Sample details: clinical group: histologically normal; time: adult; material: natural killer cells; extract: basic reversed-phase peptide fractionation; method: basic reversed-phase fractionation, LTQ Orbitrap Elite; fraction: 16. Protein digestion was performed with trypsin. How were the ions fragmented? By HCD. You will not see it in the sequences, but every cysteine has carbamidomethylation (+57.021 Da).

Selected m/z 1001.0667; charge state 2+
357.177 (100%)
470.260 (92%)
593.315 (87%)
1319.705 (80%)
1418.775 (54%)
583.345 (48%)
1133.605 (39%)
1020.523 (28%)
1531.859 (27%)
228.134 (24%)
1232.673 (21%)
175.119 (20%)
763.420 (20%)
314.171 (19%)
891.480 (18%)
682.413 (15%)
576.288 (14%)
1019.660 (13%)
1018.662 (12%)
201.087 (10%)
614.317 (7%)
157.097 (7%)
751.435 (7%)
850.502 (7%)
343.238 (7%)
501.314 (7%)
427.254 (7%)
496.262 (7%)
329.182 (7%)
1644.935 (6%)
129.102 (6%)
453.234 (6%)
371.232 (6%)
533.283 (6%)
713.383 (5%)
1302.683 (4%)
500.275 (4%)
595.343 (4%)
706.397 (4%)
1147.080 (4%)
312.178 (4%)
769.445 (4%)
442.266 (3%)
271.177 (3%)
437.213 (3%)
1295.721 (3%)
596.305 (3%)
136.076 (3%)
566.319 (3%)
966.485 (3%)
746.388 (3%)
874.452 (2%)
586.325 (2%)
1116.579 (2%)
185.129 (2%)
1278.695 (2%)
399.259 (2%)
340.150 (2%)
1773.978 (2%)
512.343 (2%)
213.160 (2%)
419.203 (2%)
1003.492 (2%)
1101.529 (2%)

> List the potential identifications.
(carb)-LAELLVSVLEQGLPPSHR
ID confidence: 99%

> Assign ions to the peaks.
129.102 = a1, 157.097 = b1, 175.119 = y1, 201.087 = internal-AE, 213.160 = internal-LV, 228.134 = b2, 312.178 = y2, 314.171 = internal-AEL, 329.182 = a3, 357.177 = b3, 399.259 = internal-LVSV, 419.203 = internal-PPSH, 427.254 = internal-AELL, 442.266 = a4, 470.260 = b4, 496.262 = y4, 576.288 = y5-NH3, 583.345 = b5, 593.315 = y5, 682.413 = b6, 706.397 = y6, 746.388 = y7-NH3, 751.435 = b7-H2O, 763.420 = y7, 769.445 = b7, 850.502 = b8-H2O, 874.452 = y8-NH3, 891.480 = y8, 1003.492 = y9-NH3, 1020.523 = y9, 1116.579 = y10-NH3, 1133.605 = y10, 1232.673 = y11, 1278.695 = b12-NH3, 1295.721 = b12, 1302.683 = y12-NH3, 1319.705 = y12, 1418.775 = y13, 1531.859 = y14, 1644.935 = y15, 1773.978 = y16

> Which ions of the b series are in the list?
b1, b2, b3, b4, b5, b6, b7 and b12.

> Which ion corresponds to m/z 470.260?
At m/z 470.260 the ion is b4, which denotes the first 4 residues (LAEL), charge 1+.